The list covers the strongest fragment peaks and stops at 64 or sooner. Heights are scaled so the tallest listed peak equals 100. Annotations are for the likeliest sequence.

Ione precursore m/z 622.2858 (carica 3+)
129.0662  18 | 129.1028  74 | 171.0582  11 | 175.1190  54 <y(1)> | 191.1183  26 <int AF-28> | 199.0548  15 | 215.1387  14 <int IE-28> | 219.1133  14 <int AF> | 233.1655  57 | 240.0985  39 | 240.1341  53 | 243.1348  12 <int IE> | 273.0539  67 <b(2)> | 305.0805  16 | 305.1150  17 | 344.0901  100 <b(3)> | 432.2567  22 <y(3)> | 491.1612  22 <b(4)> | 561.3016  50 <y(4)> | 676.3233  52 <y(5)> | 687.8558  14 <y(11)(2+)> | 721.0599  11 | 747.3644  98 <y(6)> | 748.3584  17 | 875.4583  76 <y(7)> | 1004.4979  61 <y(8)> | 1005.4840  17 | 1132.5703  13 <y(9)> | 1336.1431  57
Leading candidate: C(pyrocam)EAFIEQEKADEKER, fair, 75%; alternatively something else, speculative, 25%

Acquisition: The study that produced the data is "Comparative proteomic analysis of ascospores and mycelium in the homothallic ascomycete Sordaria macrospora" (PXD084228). Taxon: Sordaria macrospora. Recorded for this sample: genotype: wild type; medium: SWG medium. The digest was prepared with trypsin. Instrument and fragmentation method: Q Exactive HF, HCD.